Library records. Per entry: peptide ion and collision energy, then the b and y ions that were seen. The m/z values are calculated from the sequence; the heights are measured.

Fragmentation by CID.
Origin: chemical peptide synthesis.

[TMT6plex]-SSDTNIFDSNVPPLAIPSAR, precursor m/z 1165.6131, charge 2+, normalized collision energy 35
1926.992 <1.0> "y18"
1900.985 <8.0> "b16"
1811.965 <14.0> "y17"
1787.901 <4.0> "b15"
1716.864 <2.0> "b14"
1710.917 <3.0> "y16"
1596.874 <3.0> "y15"
1506.727 <2.0> "b12"
1483.790 <17.0> "y14"
1409.675 <60.0> "b11"
1336.722 <11.0> "y13"
1310.606 <27.0> "b10"
1221.695 <74.0> "y12"
1196.563 <4.0> "b9"
1134.663 <6.0> "y11"
1109.531 <67.0> "b8"
1020.620 <9.0> "y10"
994.504 <10.0> "b7"
921.552 <100.0> "y9"
847.436 <16.0> "b6"
824.499 <7.0> "y8"
734.352 <15.0> "b5"
727.446 <1.0> "y7"
620.309 <3.0> "b4"
614.362 <5.0> "y6"
543.325 <6.0> "y5"
519.261 <21.0> "b3"
430.241 <13.0> "y4"
404.234 <1.0> "b2"

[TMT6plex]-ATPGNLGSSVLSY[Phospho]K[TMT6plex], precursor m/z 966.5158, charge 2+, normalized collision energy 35
1631.824 <4.0> "y13"
1556.756 <2.0> "b13"
1530.777 <43.0> "y12"
1433.724 <13.0> "y11"
1376.702 <6.0> "y10"
1313.726 <7.0> "b12"
1262.660 <12.0> "y9"
1226.694 <14.0> "b11"
1149.575 <23.0> "y8"
1113.610 <15.0> "b10"
1092.554 <8.0> "y7"
1014.542 <5.0> "b9"
1005.522 <10.0> "y6"
927.510 <78.0> "b8"
918.490 <100.0> "y5"
840.478 <11.0> "b7"
819.422 <23.0> "y4"
816.416 <11.0> "y13^2"
783.456 <17.0> "b6"
765.892 <10.0> "y12^2"
717.366 <4.0> "y11^2"
706.337 <22.0> "y3"
688.855 <2.0> "y10^2"
670.372 <20.0> "b5"
619.305 <9.0> "y2"
575.291 <1.0> "y8^2"
556.329 <4.0> "b4"
499.308 <3.0> "b3"
402.255 <26.0> "b2"
376.276 <12.0> "y1"
301.207 <7.0> "b1"

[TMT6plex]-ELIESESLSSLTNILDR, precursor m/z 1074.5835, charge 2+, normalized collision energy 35
1974.048 <40.0> "b16"
1859.021 <3.0> "b15"
1789.954 <15.0> "y16"
1745.937 <10.0> "b14"
1676.870 <30.0> "y15"
1632.853 <9.0> "b13"
1563.786 <65.0> "y14"
1518.810 <9.0> "b12"
1434.743 <71.0> "y13"
1417.762 <13.0> "b11"
1347.711 <16.0> "y12"
1304.678 <9.0> "b10"
1218.669 <89.0> "y11"
1217.646 <25.0> "b9"
1131.637 <45.0> "y10"
1130.614 <33.0> "b8"
1018.553 <100.0> "y9"
1017.530 <47.0> "b7"
931.521 <68.0> "y8"
930.498 <81.0> "b6"
895.481 <4.0> "y16^2"
844.489 <17.0> "y7"
801.456 <30.0> "b5"
782.397 <2.0> "y14^2"
731.405 <36.0> "y6"
717.875 <4.0> "y13^2"
714.424 <90.0> "b4"
674.359 <17.0> "y12^2"
630.357 <15.0> "y5"
585.381 <68.0> "b3"
516.314 <12.0> "y4"
509.780 <3.0> "y9^2"
472.297 <76.0> "b2"
403.230 <8.0> "y3"
359.213 <56.0> "b1"

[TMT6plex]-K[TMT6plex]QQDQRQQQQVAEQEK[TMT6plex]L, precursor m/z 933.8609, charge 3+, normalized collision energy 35
1842.003 <2.0> "y13"
1557.843 <2.0> "y11"
1429.785 <1.0> "y10"
1301.726 <2.0> "y9"
1242.732 <2.0> "b6"
1173.668 <3.0> "y8"
1156.111 <15.0> "b15^2"
1107.077 <5.0> "y16^2"
1091.590 <6.0> "b14^2"
1086.631 <2.0> "b5"
1045.609 <6.0> "y7"
1043.048 <2.0> "y15^2"
1027.561 <14.0> "b13^2"
979.019 <2.0> "y14^2"
963.039 <4.0> "b12^2"
958.572 <100.0> "b4"
946.541 <11.0> "y6"
921.505 <42.0> "y13^2"
877.987 <12.0> "b10^2"
875.504 <11.0> "y5"
857.476 <13.0> "y12^2"
843.545 <6.0> "b3"
813.957 <7.0> "b9^2"
749.928 <4.0> "b8^2"
746.461 <11.0> "y4"
715.487 <5.0> "b2"
685.899 <2.0> "b7^2"
621.870 <4.0> "b6^2"
618.402 <4.0> "y3"
587.428 <7.0> "b1"
543.819 <1.0> "b5^2"
489.360 <8.0> "y2"
479.790 <4.0> "b4^2"

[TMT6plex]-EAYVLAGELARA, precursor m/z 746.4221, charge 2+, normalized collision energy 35
1246.688 <6.2> "b10"
1175.651 <9.4> "b9"
1062.594 <100.0> "y10"
933.524 <21.9> "b7"
899.531 <40.6> "y9"
876.503 <46.9> "b6"
805.466 <53.1> "b5"
800.462 <43.8> "y8"
701.898 <93.8> "b11^2"
692.382 <68.8> "b4"
687.378 <37.5> "y7"
616.341 <25.0> "y6"
593.313 <46.9> "b3"
559.320 <3.1> "y5"
531.801 <6.2> "y10^2"
430.277 <75.0> "y4"